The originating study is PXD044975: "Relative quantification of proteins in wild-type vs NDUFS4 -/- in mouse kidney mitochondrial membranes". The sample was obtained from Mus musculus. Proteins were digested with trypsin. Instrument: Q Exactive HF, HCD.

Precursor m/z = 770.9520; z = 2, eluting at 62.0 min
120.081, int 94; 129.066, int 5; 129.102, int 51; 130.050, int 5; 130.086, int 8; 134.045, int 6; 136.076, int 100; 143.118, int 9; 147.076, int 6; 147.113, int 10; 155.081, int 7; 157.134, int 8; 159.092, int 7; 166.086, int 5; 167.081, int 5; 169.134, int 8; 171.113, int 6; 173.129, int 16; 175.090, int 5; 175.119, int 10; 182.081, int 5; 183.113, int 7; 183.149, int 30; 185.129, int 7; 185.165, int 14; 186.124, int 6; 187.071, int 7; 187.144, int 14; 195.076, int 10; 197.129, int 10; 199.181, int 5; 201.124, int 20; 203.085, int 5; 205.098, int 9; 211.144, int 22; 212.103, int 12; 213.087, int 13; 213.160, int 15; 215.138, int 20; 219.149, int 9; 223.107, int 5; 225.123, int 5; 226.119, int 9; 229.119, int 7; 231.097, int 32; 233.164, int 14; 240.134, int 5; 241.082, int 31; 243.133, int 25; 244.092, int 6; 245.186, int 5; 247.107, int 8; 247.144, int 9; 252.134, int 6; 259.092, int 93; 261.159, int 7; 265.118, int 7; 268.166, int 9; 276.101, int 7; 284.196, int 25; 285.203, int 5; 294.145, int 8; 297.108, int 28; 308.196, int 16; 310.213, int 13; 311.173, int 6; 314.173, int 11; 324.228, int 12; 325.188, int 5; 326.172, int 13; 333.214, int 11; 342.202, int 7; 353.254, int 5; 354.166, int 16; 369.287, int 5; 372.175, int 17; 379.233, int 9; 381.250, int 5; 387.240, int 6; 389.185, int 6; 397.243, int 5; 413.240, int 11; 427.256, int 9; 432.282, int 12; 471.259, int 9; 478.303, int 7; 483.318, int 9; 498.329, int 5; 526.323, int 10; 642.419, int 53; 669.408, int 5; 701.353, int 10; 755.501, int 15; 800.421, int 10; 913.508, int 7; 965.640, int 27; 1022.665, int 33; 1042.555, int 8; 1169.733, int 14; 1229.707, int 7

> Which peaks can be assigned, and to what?
147.113 [y1 +K], 333.214 [y3 +SV], 432.282 [y4 +V], 642.419 [y6 +PI], 755.501 [y7 +L], 965.640 [y9 +PI], 483.318 [y9^2+], 1022.665 [y10 +G], 1169.733 [y11 +F], 259.092 [b2 +EE], 372.175 [b3 +I], 129.102 [y1-18], 130.086 [y1-17], 241.082 [b2-18], 354.166 [b3-18], 231.097 [a2], 268.166 [internal-GPI], 310.213 [internal-PIV], 324.228 [internal-PIL], 381.250 [internal-GPIL], 397.243 [internal-PIVS], 120.081 [imm F]

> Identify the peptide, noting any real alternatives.
1. EEIFGPILPIVSVK | confident